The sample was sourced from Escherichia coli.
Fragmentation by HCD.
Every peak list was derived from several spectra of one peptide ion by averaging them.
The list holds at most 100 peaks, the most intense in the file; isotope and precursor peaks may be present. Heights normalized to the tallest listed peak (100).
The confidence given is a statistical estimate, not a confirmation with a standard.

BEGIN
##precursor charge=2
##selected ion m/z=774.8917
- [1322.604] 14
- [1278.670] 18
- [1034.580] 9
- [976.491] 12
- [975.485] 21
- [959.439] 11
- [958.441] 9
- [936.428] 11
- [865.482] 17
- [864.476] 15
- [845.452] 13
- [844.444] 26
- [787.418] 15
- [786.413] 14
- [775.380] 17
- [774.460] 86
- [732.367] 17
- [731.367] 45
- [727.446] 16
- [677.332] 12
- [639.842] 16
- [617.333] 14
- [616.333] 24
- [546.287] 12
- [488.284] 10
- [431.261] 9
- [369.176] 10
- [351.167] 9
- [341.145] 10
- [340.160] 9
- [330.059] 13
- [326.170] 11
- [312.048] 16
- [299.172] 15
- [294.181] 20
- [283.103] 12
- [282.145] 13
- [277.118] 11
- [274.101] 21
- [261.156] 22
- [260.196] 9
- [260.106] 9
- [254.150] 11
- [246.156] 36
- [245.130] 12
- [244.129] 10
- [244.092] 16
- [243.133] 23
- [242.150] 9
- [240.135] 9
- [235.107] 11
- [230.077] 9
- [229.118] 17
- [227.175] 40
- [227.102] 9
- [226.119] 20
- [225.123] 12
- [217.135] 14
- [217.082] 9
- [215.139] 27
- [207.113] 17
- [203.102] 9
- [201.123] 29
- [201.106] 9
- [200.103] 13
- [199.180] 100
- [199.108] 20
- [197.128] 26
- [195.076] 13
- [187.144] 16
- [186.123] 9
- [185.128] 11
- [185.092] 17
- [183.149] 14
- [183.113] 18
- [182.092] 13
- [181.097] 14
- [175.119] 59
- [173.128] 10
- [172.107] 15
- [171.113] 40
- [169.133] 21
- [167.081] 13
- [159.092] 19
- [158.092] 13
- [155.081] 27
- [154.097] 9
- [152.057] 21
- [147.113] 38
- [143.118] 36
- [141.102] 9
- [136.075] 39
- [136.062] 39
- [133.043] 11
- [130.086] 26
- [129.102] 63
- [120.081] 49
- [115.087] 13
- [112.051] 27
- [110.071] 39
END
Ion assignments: 147.113: y_1; 261.156: y_2; 431.261: y_4; 546.287: y_5; 677.332: y_6; 936.428: y_8; 1322.604: y_12; 227.175: b_2; 129.102: y_1-18; 130.086: y_1-17; 244.129: y_2-17; 199.180: a_2; 133.043: imm. C(cam)
Proposed peptide: IISGEIC[+57.0215]VMDAVNK
Estimated confidence: 99%
Next best: none in contention
Calculated monoisotopic mass: 1547.7688 Da; Backbone bonds with an ion: 7 of 13